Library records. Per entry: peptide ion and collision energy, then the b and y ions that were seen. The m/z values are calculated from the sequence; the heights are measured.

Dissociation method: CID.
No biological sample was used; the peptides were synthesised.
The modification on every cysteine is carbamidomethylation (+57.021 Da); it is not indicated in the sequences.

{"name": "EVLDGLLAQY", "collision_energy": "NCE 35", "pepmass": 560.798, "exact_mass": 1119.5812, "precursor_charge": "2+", "mzs": [182.081,229.118,310.140,342.202,381.177,457.229,494.261,514.251,607.345,627.335,664.366,740.419,779.393,811.456,892.477,939.515,991.546], "intensities": [245,14,215,30,196,98,938,69,29,1000,32,303,87,192,58,613,7], "ion": ["y1","b2","y2","b3","y3","b4","y4","b5","y5","b6","y6","b7","y7","b8","y8","b9","y9"]}

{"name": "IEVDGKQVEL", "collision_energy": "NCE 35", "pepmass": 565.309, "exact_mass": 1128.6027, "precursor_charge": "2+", "mzs": [243.134,261.145,308.687,321.676,337.198,342.202,360.213,385.706,435.240,444.245,457.229,488.271,499.761,514.251,616.366,642.346,673.388,770.404,788.415,869.473,887.483,998.515,1016.526], "intensities": [794,48,5,7,1,193,13,13,67,356,46,14,699,37,40,22,62,81,531,319,1000,149,33], "ion": ["b2","y2","y5²⁺","b6²⁺","y6²⁺","b3","y3","b7²⁺","b8²⁺","y8²⁺","b4","y4","b9²⁺","b5","y5","b6","y6","b7","y7","b8","y8","b9","y9"]}

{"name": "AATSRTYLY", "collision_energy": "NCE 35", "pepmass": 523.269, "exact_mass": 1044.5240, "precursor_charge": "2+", "mzs": [182.081,244.129,244.135,295.165,331.161,358.192,376.190,401.708,432.732,452.232,458.229,487.262,559.276,588.310,715.377,751.373,802.409,864.457,903.457,974.494], "intensities": [408,19,19,264,3,2,31,3,291,233,39,100,47,73,25,372,52,1000,127,2], "ion": ["y1","b3","b5²⁺","y2","b4","y5²⁺","b7²⁺","y6²⁺","b8²⁺","y7²⁺","y3","b5","y4","b6","y5","b7","y6","b8","y7","y8"]}

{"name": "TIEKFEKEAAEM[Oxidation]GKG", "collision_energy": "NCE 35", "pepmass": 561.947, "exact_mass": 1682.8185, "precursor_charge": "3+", "mzs": [204.134,215.139,261.156,269.121,304.639,310.176,340.158,344.182,374.697,404.679,408.191,438.745,468.726,472.277,503.266,533.248,537.234,538.785,574.303,606.782,608.271,619.345,638.825,670.829,679.308,712.342,735.351,740.853,748.388,808.351,876.483,936.445,1005.525,1065.488,1076.562,1147.599,1212.557], "intensities": [5,74,24,8,9,3,8,39,3,7,54,23,80,18,117,36,150,71,20,141,131,20,53,101,177,30,1000,33,70,79,47,14,2,4,4,1,11], "ion": ["y2","b2","y3","y5²⁺","y6²⁺","b5²⁺","y7²⁺","b3","b6²⁺","y8²⁺","y4","b7²⁺","y9²⁺","b4","b8²⁺","y10²⁺","y5","b9²⁺","b10²⁺","y11²⁺","y6","b5","b11²⁺","y12²⁺","y7","b12²⁺","y13²⁺","b13²⁺","b6","y8","b7","y9","b8","y10","b9","b10","y11"]}

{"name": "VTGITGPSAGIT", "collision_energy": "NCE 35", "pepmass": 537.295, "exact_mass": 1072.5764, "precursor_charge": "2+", "mzs": [201.123,233.150,258.145,290.171,361.208,371.229,448.240,472.277,545.293,602.314,626.351,703.362,713.383,784.420,816.446,841.441,873.468,954.525], "intensities": [39,31,31,63,47,271,26,450,87,583,33,616,100,195,14,244,22,1000], "ion": ["b2","y2","b3","y3","y4","b4","y5","b5","y6","y7","b7","y8","b8","b9","y9","b10","y10","b11"]}

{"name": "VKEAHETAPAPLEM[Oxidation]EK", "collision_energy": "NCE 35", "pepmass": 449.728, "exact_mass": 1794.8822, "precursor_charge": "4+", "mzs": [147.113,189.108,212.099,228.171,232.122,265.805,276.155,276.620,283.158,289.484,321.835,333.162,345.514,347.680,357.213,377.865,381.689,398.203,415.559,417.207,423.191,428.250,433.722,456.887,458.574,465.734,482.248,501.252,517.767,523.580,550.599,551.776,552.233,565.309,566.279,566.293,616.297,622.835,665.317,687.357,694.352,720.345,762.370,795.400,825.396,833.407,866.437,930.460,963.489,1001.497,1034.526,1244.663], "intensities": [3,1,2,2,1,1,9,9,3,1,66,2,44,2,3,215,1000,2,80,4,30,15,254,2,11,6,102,3,871,3,10,5,229,4,145,145,2,35,115,3,1,1,101,1,1,1,4,1,3,1,1,1], "ion": ["y1","b5³⁺","y3²⁺","b2","b6³⁺","b7³⁺","y2","y4²⁺","b5²⁺","b8³⁺","b9³⁺","y5²⁺","b10³⁺","b6²⁺","b3","b11³⁺","y6²⁺","b7²⁺","b12³⁺","y7²⁺","y3","b4","b8²⁺","y12³⁺","b13³⁺","y8²⁺","b9²⁺","y9²⁺","b10²⁺","y14³⁺","b15³⁺","y10²⁺","y4","b5","y15³⁺","b11²⁺","y11²⁺","b12²⁺","y5","b13²⁺","b6","y13²⁺","y6","b7","b15²⁺","y7","b8","y8","b9","y9","b10","b12"]}

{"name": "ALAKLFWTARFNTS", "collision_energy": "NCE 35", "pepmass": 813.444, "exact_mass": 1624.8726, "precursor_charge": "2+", "mzs": [256.166,321.140,384.261,466.274,468.209,497.345,565.275,579.843,624.310,644.413,653.377,685.864,695.347,710.398,721.383,760.922,777.925,796.395,830.492,931.540,982.474,1002.577,1129.542,1158.678,1242.627,1305.747,1370.722,1419.790,1441.759,1520.837], "intensities": [28,11,88,10,44,262,35,156,198,320,119,271,337,410,281,730,265,597,142,102,730,113,1000,249,526,74,32,17,10,1], "ion": ["b3","y3","b4","b8²⁺","y4","b5","y9²⁺","b10²⁺","y5","b6","b11²⁺","y11²⁺","y6","b12²⁺","y12²⁺","b13²⁺","y13²⁺","y7","b7","b8","y8","b9","y9","b10","y10","b11","y11","b12","y12","b13"]}

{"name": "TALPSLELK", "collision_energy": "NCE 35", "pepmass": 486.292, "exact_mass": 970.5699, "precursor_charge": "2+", "mzs": [147.113,173.092,260.197,286.176,295.181,343.708,383.229,389.239,400.250,470.261,502.324,583.345,589.356,686.408,712.388,799.492,825.472,870.529], "intensities": [2,151,17,256,1,35,7,7,340,13,4,6,13,1000,18,317,9,5], "ion": ["y1","b2","y2","b3","y5²⁺","y6²⁺","b4","y3","y7²⁺","b5","y4","b6","y5","y6","b7","y7","b8","y8"]}